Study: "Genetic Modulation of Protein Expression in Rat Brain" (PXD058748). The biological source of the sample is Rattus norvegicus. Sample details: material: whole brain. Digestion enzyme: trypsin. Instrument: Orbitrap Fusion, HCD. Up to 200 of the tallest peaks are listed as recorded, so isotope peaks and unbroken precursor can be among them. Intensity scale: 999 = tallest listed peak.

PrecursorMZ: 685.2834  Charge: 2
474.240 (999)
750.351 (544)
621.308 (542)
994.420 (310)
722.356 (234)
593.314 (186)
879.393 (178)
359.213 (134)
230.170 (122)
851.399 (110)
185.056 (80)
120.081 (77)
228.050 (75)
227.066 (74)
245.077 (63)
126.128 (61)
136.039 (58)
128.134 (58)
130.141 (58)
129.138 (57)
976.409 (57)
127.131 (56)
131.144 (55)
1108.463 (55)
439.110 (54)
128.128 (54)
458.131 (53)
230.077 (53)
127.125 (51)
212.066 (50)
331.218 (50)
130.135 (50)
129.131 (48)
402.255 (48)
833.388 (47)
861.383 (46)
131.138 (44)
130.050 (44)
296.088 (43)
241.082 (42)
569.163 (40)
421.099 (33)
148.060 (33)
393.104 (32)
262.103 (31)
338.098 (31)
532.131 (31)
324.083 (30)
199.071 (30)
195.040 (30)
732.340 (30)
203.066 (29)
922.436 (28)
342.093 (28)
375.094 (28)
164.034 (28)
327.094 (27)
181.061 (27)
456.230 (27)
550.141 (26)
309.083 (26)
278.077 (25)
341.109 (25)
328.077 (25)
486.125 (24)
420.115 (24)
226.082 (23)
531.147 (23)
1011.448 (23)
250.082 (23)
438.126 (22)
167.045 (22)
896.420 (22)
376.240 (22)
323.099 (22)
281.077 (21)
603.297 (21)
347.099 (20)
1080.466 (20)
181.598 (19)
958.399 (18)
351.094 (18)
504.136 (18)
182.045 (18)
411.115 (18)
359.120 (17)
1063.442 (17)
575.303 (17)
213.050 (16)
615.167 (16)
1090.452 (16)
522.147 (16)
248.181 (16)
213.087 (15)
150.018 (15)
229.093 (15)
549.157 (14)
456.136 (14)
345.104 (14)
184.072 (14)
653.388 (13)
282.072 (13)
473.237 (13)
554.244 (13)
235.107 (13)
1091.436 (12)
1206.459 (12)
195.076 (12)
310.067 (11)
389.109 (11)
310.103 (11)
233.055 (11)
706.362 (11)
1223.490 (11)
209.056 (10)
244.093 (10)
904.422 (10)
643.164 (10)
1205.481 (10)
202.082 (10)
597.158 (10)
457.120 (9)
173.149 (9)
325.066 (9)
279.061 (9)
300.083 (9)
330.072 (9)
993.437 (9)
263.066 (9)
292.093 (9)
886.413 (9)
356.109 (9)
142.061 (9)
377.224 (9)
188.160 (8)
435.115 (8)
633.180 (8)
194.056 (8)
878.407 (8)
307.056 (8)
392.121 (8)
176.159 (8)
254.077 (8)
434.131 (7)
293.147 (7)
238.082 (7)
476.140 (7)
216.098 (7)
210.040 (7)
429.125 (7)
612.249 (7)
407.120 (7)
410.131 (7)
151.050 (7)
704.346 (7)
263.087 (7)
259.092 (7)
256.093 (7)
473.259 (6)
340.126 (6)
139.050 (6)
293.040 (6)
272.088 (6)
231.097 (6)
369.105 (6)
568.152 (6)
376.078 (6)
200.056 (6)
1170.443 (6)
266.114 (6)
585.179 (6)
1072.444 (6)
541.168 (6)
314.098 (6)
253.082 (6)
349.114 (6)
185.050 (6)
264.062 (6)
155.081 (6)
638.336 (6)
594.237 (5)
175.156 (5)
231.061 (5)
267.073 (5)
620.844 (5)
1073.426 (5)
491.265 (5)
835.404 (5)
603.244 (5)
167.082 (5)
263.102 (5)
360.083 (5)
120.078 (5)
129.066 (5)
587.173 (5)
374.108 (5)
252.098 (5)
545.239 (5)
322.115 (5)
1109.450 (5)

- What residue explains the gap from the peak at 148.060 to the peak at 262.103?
  The separation is 114.043, consistent with asparagine (N) at residue mass 114.043.

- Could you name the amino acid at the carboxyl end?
  Glutamate, i.e. E.

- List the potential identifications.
  1. [TMT6plex]-EDFEEDNNE (near certain)

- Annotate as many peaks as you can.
  120.08: immonium F, 126.13: tag reporter, 127.13: tag reporter, 127.13: tag reporter, 128.13: tag reporter, 128.13: tag reporter, 129.13: tag reporter, 129.14: tag reporter, 130.05: y(1)-H2O, 130.14: tag reporter, 130.14: tag reporter, 131.14: tag reporter, 131.14: tag reporter, 148.06: y(1), 202.08: internal DN-CO, 229.09: internal NN, 230.08: internal DN, 230.17: cleaved tag, 231.10: internal EE-CO, 235.11: internal DF-CO, 241.08: internal EE-H2O, 244.09: y(2)-H2O, 245.08: y(2)-NH3, 259.09: internal EE, 262.10: y(2), 263.10: internal DF, 331.22: a(1), 359.12: y(3)-NH3, 359.21: b(1), 456.23: b(2)-H2O, 474.24: b(2), 593.31: a(3), 603.30: b(3)-H2O, 621.31: b(3), 722.36: a(4), 732.34: b(4)-H2O, 750.35: b(4), 851.40: a(5), 861.38: b(5)-H2O, 879.39: b(5), 976.41: b(6)-H2O, 994.42: b(6), 1080.47: a(7), 1090.45: b(7)-H2O, 1091.44: b(7)-NH3, 1108.46: b(7), 1205.48: b(8)-NH3

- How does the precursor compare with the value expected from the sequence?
  m/z (calc) = 685.2833; error = +0.2 ppm.

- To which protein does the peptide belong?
  Ankyrin 2 (Ank2, A0A0G2KAS9), residues 4005 to 4013.

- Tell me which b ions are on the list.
  b1, b2, b3, b4, b5, b6 and b7.